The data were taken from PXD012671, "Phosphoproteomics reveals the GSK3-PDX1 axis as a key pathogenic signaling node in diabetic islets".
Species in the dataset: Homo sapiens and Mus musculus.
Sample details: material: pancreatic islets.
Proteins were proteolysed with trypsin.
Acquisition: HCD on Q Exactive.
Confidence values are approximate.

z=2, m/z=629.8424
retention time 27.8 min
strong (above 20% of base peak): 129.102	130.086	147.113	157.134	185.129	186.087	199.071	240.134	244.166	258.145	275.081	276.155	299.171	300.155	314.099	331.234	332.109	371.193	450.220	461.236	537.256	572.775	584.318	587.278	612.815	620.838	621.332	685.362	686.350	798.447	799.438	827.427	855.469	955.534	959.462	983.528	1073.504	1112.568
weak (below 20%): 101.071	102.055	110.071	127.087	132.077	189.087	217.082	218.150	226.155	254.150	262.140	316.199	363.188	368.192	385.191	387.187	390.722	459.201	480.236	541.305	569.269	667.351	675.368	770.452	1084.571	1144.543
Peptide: [Carbamidomethyl]-RQLETLGQEK
Posterior probability: 0.60
Could also be: RQLE[Carbamidomethyl]TLGQEK [0.05]
Same sequence; the site is what is uncertain.
Precursor neutral mass: 1257.670 Da
Ions assigned for the leading candidate: 147.113 y1, 129.102 y1-H2O, 258.145 y2-H2O, 371.193 internal-QLE, 130.086 y1-NH3, 276.155 y2, 983.528 b8, 798.447 b6, 621.332 precursor-NH3²⁺, 855.469 b7, 685.362 b5, 1112.568 b9, 461.236 y4, 584.318 b4, 620.838 precursor-H2O²⁺, 299.171 internal-LGQ, 955.534 a8, 770.452 a6, 1084.571 a9, 387.187 y3-NH3, 101.071 imm Q, 102.055 imm E, 390.722 b6-H2O²⁺, 667.351 b5-H2O, 675.368 y6